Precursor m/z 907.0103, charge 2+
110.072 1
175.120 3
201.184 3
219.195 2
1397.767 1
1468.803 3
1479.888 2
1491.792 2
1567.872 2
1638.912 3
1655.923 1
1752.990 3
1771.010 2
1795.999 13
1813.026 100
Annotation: 175.120: y1 +R, 1479.888: y10, 1397.767: b9, 1468.803: b10 +A, 1567.872: b11 +V, 1638.912: b12 +A, 1813.026: parent
Candidate peptides:
- FGERAFK[+304.2054]AWAVAR 90%
Theoretical neutral mass: 1812.0102 Da
Precursor error: -2.3 ppm
Share of listed intensity explained: 82%
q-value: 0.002
From protein: Albumin (ALB, P02768)
Location: 230-242
Precursor neutral mass: 1812.006 Da
Stretches of unproven order: F1-E3, R4-W9

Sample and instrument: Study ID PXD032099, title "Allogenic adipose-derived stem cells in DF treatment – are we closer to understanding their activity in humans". Source organism: Homo sapiens. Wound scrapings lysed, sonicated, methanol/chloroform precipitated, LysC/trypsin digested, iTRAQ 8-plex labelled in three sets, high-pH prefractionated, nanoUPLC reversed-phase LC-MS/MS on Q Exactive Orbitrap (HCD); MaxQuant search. Sample details: material: wound scraping; clinical group: neuropathic diabetic foot ulcer. Digestion enzyme: trypsin. The instrument was Q Exactive. Where isotope peaks gave a fragment's charge, it was converted to its singly charged m/z.